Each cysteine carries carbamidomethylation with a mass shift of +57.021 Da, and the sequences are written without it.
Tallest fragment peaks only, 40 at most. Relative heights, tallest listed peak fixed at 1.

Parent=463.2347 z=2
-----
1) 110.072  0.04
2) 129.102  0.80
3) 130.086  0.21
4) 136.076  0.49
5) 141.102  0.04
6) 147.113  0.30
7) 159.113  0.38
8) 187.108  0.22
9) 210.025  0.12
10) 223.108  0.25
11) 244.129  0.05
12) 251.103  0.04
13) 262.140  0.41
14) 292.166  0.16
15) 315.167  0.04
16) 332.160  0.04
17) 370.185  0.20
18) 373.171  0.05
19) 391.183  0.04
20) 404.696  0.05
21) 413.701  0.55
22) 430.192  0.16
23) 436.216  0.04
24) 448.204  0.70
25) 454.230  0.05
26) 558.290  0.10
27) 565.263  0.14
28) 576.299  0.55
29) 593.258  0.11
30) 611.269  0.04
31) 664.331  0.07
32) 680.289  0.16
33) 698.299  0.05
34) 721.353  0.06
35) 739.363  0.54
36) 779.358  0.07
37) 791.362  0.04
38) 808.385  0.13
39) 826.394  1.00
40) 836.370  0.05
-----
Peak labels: {"147.113": "y1+", "262.140": "y2+", "391.183": "y3+", "448.204": "y4+", "576.299": "y5+", "739.363": "y6+", "370.185": "y6++", "826.394": "y7+", "413.701": "y7++", "187.108": "b2+", "664.331": "b6+", "779.358": "b7+", "129.102": "y1-H2O+", "130.086": "y1-NH3+", "244.129": "y2-H2O+", "373.171": "y3-H2O+", "430.192": "y4-H2O+", "558.290": "y5-H2O+", "721.353": "y6-H2O+", "808.385": "y7-H2O+", "404.696": "y7-H2O++", "332.160": "b3-H2O+", "159.113": "a2+", "454.230": "p-H2O++", "223.108": "int SY-CO", "251.103": "int SY", "292.166": "int YK", "315.167": "int KGE", "436.216": "int SYKG", "136.076": "Imm-Y"}
Best candidate: VSYKGEDK
Match probability: 99%
Competing matches: none
PTMs: none | Chemical formula: C40H64N10O15 | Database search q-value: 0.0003

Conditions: The proteins underwent trypsin digestion. Instrument: Q Exactive, HCD.